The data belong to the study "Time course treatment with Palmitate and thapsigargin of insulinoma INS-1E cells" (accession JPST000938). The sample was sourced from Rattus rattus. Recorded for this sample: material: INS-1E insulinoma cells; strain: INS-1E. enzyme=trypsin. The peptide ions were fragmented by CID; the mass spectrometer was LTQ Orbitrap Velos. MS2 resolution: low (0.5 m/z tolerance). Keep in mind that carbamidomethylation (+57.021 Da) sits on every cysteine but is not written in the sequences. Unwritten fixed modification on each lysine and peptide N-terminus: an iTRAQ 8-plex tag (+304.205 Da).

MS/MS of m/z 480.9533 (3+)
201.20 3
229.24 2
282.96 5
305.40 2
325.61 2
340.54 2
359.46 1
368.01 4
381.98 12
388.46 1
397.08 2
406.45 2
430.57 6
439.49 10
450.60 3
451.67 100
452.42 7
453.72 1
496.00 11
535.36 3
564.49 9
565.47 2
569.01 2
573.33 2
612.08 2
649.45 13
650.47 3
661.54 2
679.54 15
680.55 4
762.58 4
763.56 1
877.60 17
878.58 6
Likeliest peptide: TENIDIK
P(correct): 99%
PTMs: only the fixed ones; Formula: C49[13C]14H109N15[15N]2O20; Calculated mass: 1439.8445 Da; Precursor error: -4.5 ppm; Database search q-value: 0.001; Protein match: Geranylgeranyl pyrophosphate synthase (Ggps1, Q6F596); Position in protein: 238-244; Neutral mass: 1439.838 Da; Stretches of unproven order: T1-E2
Explained peaks:
- 282.96: y2++
- 340.54: y3++
- 381.98: b4++
- 430.57: b5-H2O++
- 439.49: b5++
- 451.67: y1
- 496.00: b6++
- 535.36: b2
- 564.49: y2
- 565.47: y2 iso1
- 649.45: b3
- 650.47: b3 iso1
- 661.54: y3-H2O
- 679.54: y3
- 680.55: y3 iso1
- 762.58: b4
- 763.56: b4 iso1
- 877.60: b5
- 878.58: b5 iso1